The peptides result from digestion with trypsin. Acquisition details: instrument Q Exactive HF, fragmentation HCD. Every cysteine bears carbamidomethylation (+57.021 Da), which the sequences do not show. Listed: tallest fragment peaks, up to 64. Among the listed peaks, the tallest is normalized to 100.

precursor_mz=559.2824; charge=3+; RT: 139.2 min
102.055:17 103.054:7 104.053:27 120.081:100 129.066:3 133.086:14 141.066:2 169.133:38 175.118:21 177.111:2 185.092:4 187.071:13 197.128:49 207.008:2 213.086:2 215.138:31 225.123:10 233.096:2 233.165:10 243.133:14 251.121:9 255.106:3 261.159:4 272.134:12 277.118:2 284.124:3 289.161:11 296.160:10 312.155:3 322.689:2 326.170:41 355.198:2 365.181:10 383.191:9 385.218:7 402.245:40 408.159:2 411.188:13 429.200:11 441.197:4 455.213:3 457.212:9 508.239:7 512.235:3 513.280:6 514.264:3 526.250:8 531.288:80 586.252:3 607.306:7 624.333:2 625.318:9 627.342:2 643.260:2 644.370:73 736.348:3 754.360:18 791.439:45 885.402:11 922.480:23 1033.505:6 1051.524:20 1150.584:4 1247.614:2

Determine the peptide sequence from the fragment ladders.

The precursor's neutral mass is 1674.825 Da, given m/z 559.2824 and charge 3+.

The y ions, taken from the C-terminus, build up from water plus a proton (19.018):
y1 175.118: +156.100 = R
y2 289.161: +114.043 = N
y3 402.245: +113.084 = L/I
y4 531.288: +129.043 = E
y5 644.370: +113.082 = L/I
y6 791.439: +147.069 = F
y7 922.480: +131.041 = M
y8 1051.524: +129.044 = E
y9 1150.584: +99.060 = V
From: last y ion; to: whole peptide (MH+); difference: 525.25 = residues left unassigned

b series, N-terminal residue first, counted from a proton (1.007):
b2 243.133: +242.126 = perhaps E + L/I, or K + N (order unknown)
b(n) 429.200: +186.067 = perhaps W, or A + D, or E + G (order unknown)
b(n) 526.250: +97.050 = P
b(n) 625.318: +99.068 = V
b(n) 754.360: +129.042 = E
b(n) 885.402: +131.042 = M

These singly charged ions give only part of the sequence: <242.126><186.067>PVEMFLELNR. L stands for leucine or isoleucine, which have the same mass.

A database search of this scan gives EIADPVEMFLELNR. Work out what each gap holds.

Gap 242.126 -> EI (242.127)
Gap 186.067 -> AD (186.064)
Total: 1674.829 Da calculated, 1674.825 Da from the precursor.

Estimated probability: 99%
Explained peaks:
  102.055 a1
  104.053 imm M
  120.081 imm F
  169.133 internal-PV-CO
  175.118 y1
  185.092 internal-DP-CO
  187.071 internal-AD
  197.128 internal-PV
  213.086 internal-DP
  215.138 a2
  225.123 b2-H2O
  233.165 internal-FL-CO
  243.133 b2
  261.159 internal-FL
  272.134 y2-NH3
  284.124 internal-ADP
  289.161 y2
  296.160 b3-H2O
  312.155 internal-DPV
  322.689 y5^2
  326.170 internal-PVE
  383.191 internal-ADPV
  385.218 y3-NH3
  402.245 y3
  408.159 internal-EMF
  411.188 b4-H2O
  429.200 b4
  441.197 internal-DPVE
  457.212 internal-PVEM
  508.239 b5-H2O
  513.280 y4-H2O
  514.264 y4-NH3
  526.250 b5
  531.288 y4
  607.306 b6-H2O
  625.318 b6
  627.342 y5-NH3
  644.370 y5
  736.348 b7-H2O
  754.360 b7
  791.439 y6
  885.402 b8
  922.480 y7
  1033.505 y8-H2O
  1051.524 y8
  1150.584 y9